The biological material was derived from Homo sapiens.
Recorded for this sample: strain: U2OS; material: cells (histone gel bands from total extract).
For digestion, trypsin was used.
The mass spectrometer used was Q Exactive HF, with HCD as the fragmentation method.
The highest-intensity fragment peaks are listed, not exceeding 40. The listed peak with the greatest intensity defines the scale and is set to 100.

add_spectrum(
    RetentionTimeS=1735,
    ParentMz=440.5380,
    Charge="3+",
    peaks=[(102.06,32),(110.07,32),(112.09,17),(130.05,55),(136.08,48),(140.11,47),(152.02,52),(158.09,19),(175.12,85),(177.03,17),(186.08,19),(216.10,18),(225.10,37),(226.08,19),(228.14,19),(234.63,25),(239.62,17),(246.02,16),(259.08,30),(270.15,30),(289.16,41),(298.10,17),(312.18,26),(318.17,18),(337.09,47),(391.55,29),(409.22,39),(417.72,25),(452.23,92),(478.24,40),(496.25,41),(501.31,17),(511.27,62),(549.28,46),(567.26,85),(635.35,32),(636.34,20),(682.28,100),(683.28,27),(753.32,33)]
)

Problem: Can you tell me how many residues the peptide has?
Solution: 11 residues.

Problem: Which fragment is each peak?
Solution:
y1 +R: 175.12
y2 +N: 289.16
y3 +Y: 452.23
y4 +D: 567.26
y5 +D: 682.28
y6 +A: 753.32
b2 +SH: 225.10
b3 +K(prop): 409.22
b4 +S: 496.25
y1-NH3: 158.09
b4-H2O: 478.24
b4-H2O++: 239.62
b5-H2O: 549.28
Imm-H: 110.07
Imm-R-NH3: 112.09
Imm-Y: 136.08

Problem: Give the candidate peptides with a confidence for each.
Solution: SHK(prop)SAADDYNR [90%]